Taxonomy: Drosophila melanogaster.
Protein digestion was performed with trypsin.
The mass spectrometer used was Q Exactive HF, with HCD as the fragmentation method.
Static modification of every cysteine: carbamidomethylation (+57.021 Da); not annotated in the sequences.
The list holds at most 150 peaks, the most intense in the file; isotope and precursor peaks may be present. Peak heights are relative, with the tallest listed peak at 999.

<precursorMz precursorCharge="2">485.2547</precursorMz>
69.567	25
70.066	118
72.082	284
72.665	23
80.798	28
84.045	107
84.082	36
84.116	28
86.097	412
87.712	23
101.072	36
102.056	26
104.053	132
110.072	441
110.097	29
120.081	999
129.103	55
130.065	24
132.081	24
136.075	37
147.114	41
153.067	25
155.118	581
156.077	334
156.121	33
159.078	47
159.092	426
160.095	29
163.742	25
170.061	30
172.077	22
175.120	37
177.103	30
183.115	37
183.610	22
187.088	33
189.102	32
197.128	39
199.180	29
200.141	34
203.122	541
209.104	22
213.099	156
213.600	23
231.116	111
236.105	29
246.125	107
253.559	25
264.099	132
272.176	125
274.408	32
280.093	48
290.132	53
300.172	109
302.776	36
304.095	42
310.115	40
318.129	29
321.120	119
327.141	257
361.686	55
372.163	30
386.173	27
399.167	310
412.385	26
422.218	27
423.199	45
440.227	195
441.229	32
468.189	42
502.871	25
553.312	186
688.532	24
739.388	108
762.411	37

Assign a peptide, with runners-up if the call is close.
VMWLINGH
Probability: 99%

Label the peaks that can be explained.
72.082: V immonium, 86.097: L/I immonium, 104.053: M immonium, 110.072: H immonium, 156.077: y1, 159.092: W immonium, 160.095: W immonium 13C, 203.122: a2, 213.099: y2, 231.116: b2, 272.176: internal WL-CO, 290.132: internal MW-CO, 300.172: internal WL, 310.115: y3-NH3, 318.129: internal MW, 327.141: y3, 361.686: y6-NH3++, 422.218: y4-H2O, 423.199: y4-NH3, 440.227: y4, 441.229: y4 13C, 553.312: y5, 739.388: y6

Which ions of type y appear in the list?
y1, y2, y3, y4, y5 and y6.